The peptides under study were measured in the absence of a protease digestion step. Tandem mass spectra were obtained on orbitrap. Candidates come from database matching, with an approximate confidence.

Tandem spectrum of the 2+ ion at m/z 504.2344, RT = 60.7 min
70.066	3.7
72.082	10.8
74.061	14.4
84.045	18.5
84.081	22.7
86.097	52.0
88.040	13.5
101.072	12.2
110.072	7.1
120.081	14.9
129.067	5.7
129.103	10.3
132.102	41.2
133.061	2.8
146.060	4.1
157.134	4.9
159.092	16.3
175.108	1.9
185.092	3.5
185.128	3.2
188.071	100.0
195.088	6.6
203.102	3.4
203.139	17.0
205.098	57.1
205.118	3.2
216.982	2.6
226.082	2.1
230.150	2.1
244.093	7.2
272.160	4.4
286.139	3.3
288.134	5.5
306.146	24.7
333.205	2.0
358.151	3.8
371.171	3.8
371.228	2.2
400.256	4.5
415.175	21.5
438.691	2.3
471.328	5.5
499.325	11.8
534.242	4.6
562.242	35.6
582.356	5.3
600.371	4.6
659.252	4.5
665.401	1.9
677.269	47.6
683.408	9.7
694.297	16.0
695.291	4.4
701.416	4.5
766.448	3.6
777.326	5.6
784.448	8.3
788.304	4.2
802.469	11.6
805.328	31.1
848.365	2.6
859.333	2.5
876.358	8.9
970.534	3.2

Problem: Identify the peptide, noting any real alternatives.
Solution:
- HGYGFDQAL (near certain)

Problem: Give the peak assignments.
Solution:
immonium Q-NH3 84.045
immonium L/I 86.097
immonium D 88.040
immonium Q 101.072
immonium H 110.072
immonium F 120.081
y1 132.102
y2-H2O 185.128
b2 195.088
y2 203.139
b3 358.151
b4 415.175
b5 562.242
b6-H2O 659.252
b6 677.269
b7-NH3 788.304
b7 805.328
a8 848.365
b8-NH3 859.333
b8 876.358

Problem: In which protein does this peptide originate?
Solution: Neurochondrin (NCDN, Q9UBB6), residues 188 to 196.

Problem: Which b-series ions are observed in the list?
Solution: b2, b3, b4, b5, b6, b7 and b8.